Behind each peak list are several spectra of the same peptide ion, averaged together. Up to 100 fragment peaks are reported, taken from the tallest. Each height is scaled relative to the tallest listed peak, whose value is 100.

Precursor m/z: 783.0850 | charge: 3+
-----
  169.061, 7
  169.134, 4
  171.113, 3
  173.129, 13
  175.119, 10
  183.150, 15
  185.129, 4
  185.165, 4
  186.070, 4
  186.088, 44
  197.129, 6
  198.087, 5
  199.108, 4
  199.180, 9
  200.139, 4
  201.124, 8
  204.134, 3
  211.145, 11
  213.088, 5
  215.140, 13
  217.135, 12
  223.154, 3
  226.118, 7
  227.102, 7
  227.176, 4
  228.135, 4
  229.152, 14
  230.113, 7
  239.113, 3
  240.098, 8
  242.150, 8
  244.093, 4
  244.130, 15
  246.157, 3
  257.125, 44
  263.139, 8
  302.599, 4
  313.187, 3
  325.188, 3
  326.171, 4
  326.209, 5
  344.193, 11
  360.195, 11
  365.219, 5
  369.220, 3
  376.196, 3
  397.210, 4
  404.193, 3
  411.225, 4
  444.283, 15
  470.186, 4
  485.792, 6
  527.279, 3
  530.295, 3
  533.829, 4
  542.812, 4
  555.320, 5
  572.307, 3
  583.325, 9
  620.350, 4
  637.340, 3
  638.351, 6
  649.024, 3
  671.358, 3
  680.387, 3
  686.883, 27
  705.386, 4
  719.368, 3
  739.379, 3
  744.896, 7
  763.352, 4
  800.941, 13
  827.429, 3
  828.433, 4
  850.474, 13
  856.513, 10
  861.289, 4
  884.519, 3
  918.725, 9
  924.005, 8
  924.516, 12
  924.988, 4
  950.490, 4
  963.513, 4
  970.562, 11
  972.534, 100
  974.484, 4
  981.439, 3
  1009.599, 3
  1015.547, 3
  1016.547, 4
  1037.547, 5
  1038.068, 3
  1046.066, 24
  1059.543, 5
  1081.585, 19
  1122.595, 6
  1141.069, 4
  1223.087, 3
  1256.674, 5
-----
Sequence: NAAFPFVIDVTSDIIGEINRR
Probability correct: 99%
Modifications: none | Formula: C105H167N29O32 | Monoisotopic mass: 2346.2332 Da | Matched intensity: 52% | Order taken from the database: N1-A2, I8-D9, T11-D13, I14-G16, E17-R20
Explained peaks: y1 175.119, y5^2 344.193, y8^2 485.792, y11^2 637.340, y12^2 686.883, y14^2 800.941, y15^2 850.474, y16^2 924.005, y17^2 972.534, y18^2 1046.066, y19^2 1081.585, b2 186.088, b3 257.125, b4 404.193, y11-NH3 1256.674, y17-H2O^2 963.513, y18-NH3^2 1037.547, b2-NH3 169.061, b3-H2O 239.113, b3-NH3 240.098, a4 376.196, IG internal 171.113, VT-CO internal 173.129, II-CO internal 199.180, IN-CO internal 200.139, VT internal 201.124, II internal 227.176, IN internal 228.135, PFVID internal 572.307, y16^2 M+1 924.516

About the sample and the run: Species: Escherichia coli. Peptides were fragmented with HCD.